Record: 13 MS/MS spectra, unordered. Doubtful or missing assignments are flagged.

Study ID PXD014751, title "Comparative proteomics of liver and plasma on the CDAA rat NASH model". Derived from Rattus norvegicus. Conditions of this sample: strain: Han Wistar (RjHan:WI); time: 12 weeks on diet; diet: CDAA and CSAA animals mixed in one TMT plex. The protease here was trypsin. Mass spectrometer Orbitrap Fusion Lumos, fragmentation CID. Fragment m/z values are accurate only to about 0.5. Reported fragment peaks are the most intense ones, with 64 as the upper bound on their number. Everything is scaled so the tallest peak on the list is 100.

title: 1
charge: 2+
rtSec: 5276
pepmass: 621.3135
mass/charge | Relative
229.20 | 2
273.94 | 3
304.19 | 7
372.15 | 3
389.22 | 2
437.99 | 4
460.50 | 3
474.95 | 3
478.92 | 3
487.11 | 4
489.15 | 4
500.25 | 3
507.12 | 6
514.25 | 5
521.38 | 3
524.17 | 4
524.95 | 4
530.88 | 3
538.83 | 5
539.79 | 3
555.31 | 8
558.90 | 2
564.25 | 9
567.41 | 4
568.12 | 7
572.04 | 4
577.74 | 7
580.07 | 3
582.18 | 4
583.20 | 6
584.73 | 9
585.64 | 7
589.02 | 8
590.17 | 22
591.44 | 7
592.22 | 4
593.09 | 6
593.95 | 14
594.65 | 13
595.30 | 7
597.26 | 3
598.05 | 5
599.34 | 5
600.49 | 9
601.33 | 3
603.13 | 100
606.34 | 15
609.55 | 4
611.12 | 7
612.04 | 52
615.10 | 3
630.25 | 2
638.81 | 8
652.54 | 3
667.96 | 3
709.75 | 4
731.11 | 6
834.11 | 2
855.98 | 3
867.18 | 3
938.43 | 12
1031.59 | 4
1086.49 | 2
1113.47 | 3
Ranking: not identified
Observed mass: 1240.612 Da

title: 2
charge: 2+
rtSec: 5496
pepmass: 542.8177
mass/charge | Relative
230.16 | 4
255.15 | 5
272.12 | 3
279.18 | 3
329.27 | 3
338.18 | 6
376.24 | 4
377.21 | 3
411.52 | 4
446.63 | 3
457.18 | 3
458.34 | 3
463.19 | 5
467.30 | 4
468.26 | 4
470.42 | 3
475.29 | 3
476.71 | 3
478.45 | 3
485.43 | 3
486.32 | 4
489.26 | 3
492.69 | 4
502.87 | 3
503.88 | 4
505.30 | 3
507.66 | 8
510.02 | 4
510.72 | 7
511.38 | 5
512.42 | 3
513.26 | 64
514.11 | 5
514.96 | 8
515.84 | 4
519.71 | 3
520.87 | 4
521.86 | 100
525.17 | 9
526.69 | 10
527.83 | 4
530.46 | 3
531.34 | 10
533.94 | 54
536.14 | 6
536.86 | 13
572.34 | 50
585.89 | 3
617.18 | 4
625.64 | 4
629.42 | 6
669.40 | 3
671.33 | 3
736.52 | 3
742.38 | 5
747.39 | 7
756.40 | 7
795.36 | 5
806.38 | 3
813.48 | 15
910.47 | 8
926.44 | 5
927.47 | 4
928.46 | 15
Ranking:
* (tmt)-NIDK(ac)APR (0.50)
Observed mass: 1083.621 Da
Peak identities: 513.26 y4, 533.94 p-H2O^2+, 572.34 b3, 813.48 b5, 910.47 b6, 255.15 y2-NH3, 742.38 b4, 514.11 y4 isotope, 795.36 b5-H2O, 272.12 y2, 457.18 b2

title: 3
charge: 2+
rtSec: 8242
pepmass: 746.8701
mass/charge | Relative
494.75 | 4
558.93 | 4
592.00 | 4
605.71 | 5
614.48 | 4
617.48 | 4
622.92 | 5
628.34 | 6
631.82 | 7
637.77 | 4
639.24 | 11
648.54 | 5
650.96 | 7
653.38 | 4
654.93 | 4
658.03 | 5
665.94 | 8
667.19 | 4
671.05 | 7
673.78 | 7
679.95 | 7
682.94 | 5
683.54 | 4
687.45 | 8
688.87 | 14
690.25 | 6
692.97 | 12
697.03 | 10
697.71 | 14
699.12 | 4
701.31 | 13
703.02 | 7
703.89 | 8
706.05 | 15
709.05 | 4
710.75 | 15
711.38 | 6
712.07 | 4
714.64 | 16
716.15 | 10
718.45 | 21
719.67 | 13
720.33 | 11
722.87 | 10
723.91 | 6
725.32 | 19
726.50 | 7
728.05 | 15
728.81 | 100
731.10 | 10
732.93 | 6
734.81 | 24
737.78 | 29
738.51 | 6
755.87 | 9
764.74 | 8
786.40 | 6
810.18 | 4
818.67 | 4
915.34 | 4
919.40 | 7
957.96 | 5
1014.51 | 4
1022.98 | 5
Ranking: not identified
Observed mass: 1491.726 Da

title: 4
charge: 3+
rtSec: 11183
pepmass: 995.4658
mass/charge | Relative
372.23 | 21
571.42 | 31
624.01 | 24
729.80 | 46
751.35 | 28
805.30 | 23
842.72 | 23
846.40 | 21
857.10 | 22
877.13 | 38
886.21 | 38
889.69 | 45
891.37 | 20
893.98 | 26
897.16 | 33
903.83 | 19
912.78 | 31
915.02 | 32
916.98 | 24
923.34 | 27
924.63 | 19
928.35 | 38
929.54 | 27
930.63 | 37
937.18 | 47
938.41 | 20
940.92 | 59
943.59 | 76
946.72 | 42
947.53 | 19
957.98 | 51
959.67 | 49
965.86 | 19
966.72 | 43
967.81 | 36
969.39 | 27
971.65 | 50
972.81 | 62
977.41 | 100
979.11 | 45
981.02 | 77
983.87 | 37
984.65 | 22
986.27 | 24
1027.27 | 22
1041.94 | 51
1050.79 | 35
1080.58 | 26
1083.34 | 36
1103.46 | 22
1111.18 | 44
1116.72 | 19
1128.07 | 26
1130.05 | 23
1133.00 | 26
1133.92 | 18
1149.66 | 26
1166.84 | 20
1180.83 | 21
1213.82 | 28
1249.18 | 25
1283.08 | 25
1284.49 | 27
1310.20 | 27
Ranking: no reliable match
Observed mass: 2983.376 Da

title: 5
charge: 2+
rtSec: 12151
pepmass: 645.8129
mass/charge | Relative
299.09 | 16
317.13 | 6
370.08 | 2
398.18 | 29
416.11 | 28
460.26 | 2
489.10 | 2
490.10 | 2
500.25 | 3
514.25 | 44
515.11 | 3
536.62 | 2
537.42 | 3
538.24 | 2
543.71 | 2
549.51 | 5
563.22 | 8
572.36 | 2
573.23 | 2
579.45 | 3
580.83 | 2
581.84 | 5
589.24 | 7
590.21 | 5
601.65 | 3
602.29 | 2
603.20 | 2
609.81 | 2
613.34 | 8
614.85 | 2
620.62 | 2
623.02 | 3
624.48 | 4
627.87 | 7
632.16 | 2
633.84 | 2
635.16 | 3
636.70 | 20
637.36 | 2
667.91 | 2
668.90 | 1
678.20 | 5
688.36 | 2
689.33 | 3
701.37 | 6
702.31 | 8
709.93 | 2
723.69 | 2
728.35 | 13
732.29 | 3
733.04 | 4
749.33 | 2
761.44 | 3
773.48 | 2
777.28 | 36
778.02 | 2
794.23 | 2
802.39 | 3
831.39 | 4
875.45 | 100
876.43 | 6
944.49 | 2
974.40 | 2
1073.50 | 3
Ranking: no peptide assigned
Observed mass: 1289.611 Da

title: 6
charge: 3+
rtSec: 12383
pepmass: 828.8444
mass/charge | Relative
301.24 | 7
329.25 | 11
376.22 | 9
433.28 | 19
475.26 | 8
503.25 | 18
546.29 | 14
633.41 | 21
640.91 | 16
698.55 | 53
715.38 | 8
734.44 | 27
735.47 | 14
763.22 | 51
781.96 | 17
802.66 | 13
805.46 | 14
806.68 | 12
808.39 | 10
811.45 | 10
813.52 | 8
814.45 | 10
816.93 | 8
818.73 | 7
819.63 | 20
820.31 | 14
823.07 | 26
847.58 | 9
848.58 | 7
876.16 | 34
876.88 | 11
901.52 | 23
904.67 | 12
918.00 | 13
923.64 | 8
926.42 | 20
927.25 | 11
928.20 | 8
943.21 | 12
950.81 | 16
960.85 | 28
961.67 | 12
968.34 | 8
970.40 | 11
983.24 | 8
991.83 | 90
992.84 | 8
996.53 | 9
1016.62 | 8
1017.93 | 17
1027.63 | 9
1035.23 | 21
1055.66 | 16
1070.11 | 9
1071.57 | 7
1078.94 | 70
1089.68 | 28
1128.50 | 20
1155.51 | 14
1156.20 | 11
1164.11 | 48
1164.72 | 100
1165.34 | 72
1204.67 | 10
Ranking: unknown
Observed mass: 2483.511 Da

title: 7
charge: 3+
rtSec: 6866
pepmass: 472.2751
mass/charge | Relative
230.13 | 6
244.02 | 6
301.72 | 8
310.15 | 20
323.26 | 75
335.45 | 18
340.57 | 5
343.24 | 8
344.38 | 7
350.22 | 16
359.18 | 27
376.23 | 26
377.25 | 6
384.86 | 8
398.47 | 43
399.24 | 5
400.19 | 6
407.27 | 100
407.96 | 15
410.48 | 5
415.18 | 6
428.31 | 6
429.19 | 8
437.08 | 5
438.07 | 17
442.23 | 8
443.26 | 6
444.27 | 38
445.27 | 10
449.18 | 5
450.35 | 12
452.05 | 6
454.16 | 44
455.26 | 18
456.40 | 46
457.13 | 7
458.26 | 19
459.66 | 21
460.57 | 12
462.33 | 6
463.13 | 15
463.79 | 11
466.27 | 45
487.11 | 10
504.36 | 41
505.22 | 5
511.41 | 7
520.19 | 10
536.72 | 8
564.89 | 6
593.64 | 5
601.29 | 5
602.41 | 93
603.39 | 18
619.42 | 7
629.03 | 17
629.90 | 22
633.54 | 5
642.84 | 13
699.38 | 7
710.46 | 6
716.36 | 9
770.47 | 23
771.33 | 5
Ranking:
* (tmt)-MQIPPQDK(tmt) (0.70)
Observed mass: 1413.803 Da
Peak identities: 407.27 y5^2+, 602.41 b3, 466.27 p-H2O^3+, 398.47 b5^2+ or y5-H2O^2+, 359.18 y4^2+ or y1-NH3, 376.23 y1, 310.15 y3^2+, 603.39 b3 isotope, 463.79 y6^2+, 520.19 b7^2+, 716.36 y4, 619.42 y3, 699.38 b4, 377.25 y1 isotope

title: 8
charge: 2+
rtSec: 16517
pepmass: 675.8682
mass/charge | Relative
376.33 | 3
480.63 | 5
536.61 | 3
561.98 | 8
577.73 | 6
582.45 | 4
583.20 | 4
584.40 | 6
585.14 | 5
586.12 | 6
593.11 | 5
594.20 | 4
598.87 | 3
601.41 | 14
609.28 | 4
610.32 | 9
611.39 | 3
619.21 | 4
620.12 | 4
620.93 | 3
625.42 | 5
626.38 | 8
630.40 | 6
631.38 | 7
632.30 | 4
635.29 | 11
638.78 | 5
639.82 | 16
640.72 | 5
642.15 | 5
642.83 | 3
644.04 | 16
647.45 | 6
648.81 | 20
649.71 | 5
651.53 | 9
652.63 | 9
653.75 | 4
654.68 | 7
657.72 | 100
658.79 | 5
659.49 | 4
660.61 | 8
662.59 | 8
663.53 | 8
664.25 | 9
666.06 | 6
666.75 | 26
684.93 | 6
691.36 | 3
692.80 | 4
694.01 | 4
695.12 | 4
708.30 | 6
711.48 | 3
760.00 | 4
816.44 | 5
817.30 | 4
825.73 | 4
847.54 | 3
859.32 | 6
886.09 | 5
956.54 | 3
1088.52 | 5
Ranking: none found
Observed mass: 1349.722 Da

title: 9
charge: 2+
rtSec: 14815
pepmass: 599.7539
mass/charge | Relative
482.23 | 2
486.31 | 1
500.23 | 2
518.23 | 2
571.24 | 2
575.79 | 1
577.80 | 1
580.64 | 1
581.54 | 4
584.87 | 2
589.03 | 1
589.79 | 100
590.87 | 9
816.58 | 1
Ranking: none found
Observed mass: 1197.493 Da

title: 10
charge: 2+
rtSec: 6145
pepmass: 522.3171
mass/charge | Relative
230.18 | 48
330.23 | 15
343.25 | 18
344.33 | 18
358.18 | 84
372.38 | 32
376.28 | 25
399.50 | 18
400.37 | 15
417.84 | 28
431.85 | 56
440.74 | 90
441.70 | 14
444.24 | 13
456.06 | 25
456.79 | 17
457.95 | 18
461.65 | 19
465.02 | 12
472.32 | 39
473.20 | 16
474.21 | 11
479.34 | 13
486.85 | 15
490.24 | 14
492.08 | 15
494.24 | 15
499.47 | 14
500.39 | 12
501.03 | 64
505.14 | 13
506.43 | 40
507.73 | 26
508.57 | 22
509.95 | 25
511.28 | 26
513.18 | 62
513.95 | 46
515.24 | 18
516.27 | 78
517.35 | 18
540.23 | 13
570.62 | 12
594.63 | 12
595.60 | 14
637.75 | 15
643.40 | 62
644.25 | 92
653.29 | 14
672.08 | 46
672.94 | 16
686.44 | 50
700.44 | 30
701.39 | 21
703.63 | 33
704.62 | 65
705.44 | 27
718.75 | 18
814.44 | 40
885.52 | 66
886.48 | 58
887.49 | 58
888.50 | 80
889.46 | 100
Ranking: none found
Observed mass: 1042.620 Da

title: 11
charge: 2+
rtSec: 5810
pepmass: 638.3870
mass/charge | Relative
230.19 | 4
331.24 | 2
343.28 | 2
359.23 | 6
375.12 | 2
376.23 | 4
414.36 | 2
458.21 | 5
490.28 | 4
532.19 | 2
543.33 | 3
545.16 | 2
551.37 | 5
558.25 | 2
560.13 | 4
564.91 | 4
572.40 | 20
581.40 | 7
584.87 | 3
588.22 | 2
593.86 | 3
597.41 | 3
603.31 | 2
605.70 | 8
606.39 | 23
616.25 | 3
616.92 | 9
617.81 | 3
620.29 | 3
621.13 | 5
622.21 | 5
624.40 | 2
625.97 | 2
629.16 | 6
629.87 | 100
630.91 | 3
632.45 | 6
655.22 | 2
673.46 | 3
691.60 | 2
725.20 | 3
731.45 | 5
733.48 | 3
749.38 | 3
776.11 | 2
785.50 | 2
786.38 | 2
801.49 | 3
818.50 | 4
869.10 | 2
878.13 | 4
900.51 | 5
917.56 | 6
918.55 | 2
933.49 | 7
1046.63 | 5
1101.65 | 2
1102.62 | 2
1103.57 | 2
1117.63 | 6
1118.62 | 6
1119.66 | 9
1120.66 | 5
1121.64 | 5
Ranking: no reliable match
Observed mass: 1274.759 Da

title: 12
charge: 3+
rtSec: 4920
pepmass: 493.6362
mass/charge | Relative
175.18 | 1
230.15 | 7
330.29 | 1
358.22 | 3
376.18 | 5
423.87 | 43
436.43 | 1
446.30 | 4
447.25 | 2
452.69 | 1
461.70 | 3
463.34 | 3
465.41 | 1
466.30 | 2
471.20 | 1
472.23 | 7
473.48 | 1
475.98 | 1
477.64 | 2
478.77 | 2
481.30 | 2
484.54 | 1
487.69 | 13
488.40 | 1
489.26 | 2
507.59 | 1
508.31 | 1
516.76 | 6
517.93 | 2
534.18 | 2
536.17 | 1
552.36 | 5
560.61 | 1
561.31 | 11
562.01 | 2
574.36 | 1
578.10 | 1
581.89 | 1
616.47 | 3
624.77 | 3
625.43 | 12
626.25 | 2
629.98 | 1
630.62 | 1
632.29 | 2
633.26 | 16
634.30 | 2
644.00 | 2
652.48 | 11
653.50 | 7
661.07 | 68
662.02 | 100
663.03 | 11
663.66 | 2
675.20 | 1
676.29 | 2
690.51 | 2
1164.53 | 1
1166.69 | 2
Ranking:
* (tmt)-FQEVIK(ac)SK(tmt) (0.60)
Observed mass: 1477.887 Da
Peak identities: 423.87 b5^2+, 633.26 y3, 376.18 y1, 446.30 y2-NH3, 463.34 y2, 447.25 y2-NH3 isotope

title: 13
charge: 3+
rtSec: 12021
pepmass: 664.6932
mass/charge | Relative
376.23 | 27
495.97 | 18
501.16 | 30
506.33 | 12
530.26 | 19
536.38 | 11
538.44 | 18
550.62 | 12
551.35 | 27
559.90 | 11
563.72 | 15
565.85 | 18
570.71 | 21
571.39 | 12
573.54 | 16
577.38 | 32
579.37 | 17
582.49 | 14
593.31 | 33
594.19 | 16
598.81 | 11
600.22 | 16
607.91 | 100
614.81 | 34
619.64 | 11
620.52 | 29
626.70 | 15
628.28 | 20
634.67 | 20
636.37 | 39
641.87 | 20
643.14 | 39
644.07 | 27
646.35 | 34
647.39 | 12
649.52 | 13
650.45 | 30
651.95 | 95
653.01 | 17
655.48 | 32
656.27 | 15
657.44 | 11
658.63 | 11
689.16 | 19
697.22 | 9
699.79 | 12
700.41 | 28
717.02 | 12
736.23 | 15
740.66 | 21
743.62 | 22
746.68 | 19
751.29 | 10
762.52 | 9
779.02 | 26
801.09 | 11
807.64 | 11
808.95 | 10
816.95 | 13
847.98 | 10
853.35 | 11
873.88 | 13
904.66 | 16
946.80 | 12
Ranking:
* (tmt)-VFPPEIVEQMGC(cam)K(tmt) (0.30)
Observed mass: 1991.058 Da
Peak identities: 593.31 y3, 700.41 b10^2+, 376.23 y1, 594.19 y3 isotope, 506.33 b7^2+, 536.38 y2, 808.95 b12^2+